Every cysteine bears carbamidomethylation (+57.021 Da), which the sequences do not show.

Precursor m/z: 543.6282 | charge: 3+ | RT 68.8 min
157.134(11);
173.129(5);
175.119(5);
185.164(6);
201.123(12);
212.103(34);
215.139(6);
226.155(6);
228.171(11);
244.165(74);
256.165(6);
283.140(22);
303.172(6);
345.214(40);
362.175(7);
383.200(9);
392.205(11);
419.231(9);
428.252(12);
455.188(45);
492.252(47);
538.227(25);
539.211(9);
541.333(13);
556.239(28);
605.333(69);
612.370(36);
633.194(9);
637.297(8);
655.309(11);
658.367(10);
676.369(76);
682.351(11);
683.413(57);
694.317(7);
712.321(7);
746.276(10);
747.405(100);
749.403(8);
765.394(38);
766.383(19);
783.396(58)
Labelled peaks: 173.13 internal-TV-CO, 201.12 internal-TV, 212.10 internal-PN, 226.16 y2-H2O+, 228.17 b2+, 244.17 y2+, 256.17 internal-AAI, 283.14 internal-PNA, 303.17 y5++, 345.21 y3+, 362.18 internal-IM[Oxidation]T, 383.20 b8-H2O++, 392.21 b8++, 428.25 y4-CH4SO+, 455.19 internal-PNAGD, 492.25 y4+, 541.33 y5-CH4SO+, 556.24 internal-PNAGDT, 605.33 y5+, 612.37 y6-CH4SO+, 658.37 y6-H2O+, 676.37 y6+, 682.35 b7+, 683.41 y7-CH4SO+, 747.41 y7+, 765.39 y15++, 766.38 b8-NH3+, 783.40 b8+
Peptide: VKPNAGDTVAAIM[Oxidation]TPK
Chance of being right: 99%
Modifications: oxidation on M13 | Precursor error: +1.5 ppm | Protein match: Inosine-5'-monophosphate dehydrogenase (guaB, Q9HXM5)

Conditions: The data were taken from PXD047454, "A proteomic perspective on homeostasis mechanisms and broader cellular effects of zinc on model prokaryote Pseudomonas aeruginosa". Species: Pseudomonas aeruginosa PAO1. Experimental condition: material: cells; medium: M9 minimal medium; time: 16 h (mid-log phase). The proteins were cleaved with trypsin. The instrument in this experiment was Q Exactive.